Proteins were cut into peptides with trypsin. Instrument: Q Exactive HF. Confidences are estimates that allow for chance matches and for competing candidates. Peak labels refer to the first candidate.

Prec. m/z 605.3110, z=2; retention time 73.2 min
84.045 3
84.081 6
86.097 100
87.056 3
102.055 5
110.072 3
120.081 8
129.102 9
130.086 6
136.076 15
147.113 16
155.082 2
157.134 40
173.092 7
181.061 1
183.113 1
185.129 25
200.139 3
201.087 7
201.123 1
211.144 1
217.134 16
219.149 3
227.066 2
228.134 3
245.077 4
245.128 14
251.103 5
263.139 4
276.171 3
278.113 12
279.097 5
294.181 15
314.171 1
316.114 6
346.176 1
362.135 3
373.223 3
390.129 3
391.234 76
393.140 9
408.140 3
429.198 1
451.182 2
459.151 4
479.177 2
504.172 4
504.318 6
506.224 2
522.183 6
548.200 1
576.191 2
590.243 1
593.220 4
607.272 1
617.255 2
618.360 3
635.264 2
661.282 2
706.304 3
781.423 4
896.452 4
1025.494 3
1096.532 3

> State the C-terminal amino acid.
Lysine (K).

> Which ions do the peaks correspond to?
imm(E-H2O) 84.045, imm(K-NH3) 84.081, imm(L/I) 86.097, imm(N) 87.056, imm(E) 102.055, imm(F) 120.081, y1-H2O 129.102, y1-NH3 130.086, imm(Y) 136.076, y1 147.113, a2 157.134, internal AE-CO 173.092, b2 185.129, internal NI-CO 200.139, internal AE 201.087, internal IP 211.144, internal PF-CO 217.134, internal ED-H2O 227.066, internal NI 228.134, internal ED 245.077, internal PF 245.128, internal DY-CO 251.103, y2-H2O 276.171, internal YN 278.113, internal DY 279.097, y2 294.181, b3 314.171, internal AED 316.114, y3-H2O 373.223, internal EDY-H2O 390.129, y3 391.234, internal DYN 393.140, internal EDY 408.140, b4 429.198, internal AEDY 479.177, y4 504.318, internal DYNI 506.224, internal EDYN 522.183, y5 618.360, b6 706.304, y6 781.423, y7 896.452, y8 1025.494, y9 1096.532

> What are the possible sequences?
IAEDYNIPFK
Match probability: 99%
Other contenders: none

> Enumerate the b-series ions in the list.
b2, b3, b4 and b6.

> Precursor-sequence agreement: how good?
The error is -0.2 ppm, given a calculated m/z of 605.3111.

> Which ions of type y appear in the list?
y1, y2, y3, y4, y5, y6, y7, y8 and y9.